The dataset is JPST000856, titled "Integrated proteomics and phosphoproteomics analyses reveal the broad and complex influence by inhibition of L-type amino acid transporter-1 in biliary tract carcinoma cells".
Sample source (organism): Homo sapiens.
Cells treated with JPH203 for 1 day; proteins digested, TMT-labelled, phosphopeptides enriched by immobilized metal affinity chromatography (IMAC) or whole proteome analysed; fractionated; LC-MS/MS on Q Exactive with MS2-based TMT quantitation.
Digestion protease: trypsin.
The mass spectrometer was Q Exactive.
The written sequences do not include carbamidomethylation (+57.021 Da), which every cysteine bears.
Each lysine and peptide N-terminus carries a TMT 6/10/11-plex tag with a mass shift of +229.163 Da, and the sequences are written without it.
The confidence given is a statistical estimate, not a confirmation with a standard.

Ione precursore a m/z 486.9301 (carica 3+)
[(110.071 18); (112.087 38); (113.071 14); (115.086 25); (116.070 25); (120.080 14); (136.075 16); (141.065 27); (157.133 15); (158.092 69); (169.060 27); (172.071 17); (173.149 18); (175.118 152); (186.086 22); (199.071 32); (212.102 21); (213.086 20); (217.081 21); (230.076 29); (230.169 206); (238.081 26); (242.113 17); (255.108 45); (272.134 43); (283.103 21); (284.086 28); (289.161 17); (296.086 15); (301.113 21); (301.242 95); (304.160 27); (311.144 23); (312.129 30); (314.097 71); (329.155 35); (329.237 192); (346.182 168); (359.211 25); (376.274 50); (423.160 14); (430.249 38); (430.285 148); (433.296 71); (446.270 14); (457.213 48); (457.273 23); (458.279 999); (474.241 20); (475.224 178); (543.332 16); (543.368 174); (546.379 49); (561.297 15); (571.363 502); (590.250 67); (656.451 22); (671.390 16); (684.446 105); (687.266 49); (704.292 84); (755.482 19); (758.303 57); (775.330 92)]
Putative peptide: VEIIANDQ[Deamidated]GNR
Reliability: leaning
Next best: VEILANDQ[Deamidated]GNR (doubtful)
Neutral mass: 1457.768 Da
Interpreted peaks, assuming the first: 458.279 b2, 571.363 b3, 230.169 cleaved tag, 329.237 b1, 475.224 y4, 543.368 a3, 346.182 y3, 175.118 y1, 430.285 a2, 684.446 b4, 301.242 a1, 775.330 y7, 704.292 y6, 158.092 y1-NH3, 590.250 y5, 758.303 y7-NH3, 687.266 y6-NH3, 457.213 y4-H2O, 272.134 y2-NH3, 112.087 immonium R-NH3, 329.155 y3-NH3, 230.076 internal-ND, 186.086 internal-AN, 656.451 a4, 301.113 internal-AND, 755.482 b5, 289.161 y2, 172.071 internal-GN